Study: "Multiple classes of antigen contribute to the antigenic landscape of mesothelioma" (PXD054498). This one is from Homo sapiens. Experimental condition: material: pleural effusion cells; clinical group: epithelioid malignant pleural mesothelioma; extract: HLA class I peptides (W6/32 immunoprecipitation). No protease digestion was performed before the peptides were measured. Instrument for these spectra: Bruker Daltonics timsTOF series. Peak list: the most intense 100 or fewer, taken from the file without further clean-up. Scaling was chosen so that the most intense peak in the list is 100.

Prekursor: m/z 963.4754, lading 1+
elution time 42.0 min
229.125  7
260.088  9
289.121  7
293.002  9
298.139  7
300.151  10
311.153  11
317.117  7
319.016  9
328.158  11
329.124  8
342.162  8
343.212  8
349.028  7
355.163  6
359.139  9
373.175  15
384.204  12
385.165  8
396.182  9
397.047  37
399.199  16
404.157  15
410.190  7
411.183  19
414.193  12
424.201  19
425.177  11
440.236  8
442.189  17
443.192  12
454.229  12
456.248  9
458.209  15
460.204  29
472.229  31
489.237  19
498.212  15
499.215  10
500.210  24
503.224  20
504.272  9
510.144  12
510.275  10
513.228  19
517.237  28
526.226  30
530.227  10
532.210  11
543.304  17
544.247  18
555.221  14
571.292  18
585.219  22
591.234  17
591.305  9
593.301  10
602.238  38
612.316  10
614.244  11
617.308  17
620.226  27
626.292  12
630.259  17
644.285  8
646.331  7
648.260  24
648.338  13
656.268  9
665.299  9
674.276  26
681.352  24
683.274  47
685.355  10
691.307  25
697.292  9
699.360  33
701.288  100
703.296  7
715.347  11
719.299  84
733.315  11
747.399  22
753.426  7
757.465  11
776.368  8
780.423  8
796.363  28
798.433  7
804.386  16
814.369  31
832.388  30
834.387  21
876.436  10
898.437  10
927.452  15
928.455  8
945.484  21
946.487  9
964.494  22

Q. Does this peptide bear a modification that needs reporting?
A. None.

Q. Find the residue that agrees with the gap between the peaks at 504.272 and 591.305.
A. Here the gap is 87.033, a match for serine (S) with its residue mass of 87.032.

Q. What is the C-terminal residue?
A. Leucine or isoleucine [L/I].

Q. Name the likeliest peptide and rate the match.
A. SEVGSMGALL
Match probability: 99%

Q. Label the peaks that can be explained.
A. b4 at 373.18; b5-H2O at 442.19; b5 at 460.20; y5 at 504.27; b6 at 591.23; y6 at 591.31; b7-H2O at 630.26; b7 at 648.26; y7 at 648.34; a8 at 691.31; b8-H2O at 701.29; b8 at 719.30; y8 at 747.40; a9 at 804.39; b9-H2O at 814.37; b9 at 832.39; y9 at 876.44; parent-H2O at 945.48; parent-H2O isotope at 946.49